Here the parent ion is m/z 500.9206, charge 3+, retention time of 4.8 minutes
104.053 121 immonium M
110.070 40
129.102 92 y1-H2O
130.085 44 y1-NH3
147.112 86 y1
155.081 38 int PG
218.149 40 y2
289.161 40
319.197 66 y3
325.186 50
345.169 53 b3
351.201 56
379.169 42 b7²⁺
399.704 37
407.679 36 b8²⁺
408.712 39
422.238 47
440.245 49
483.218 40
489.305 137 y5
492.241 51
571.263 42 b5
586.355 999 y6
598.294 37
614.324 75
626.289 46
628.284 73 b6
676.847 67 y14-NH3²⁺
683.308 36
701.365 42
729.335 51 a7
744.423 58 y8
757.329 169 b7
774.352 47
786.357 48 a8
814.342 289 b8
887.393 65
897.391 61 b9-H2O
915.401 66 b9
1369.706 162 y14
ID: MGRPEGEGTPGLTAK
Match confidence: 0.99
Alternatives: none
Monoisotopic mass: 1499.7402 Da
Error: -0.2 ppm
Share of listed intensity explained: 78%
Backbone bonds with an ion: 11 of 14
Order not shown by the fragments: G2-R3, P4-E5, G11-L12

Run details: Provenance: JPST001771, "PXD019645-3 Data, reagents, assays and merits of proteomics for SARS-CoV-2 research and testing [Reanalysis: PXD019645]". Sample conditions: material: cells. The digest was prepared with trypsin. The mass spectrometer used for acquisition was Orbitrap Fusion Lumos.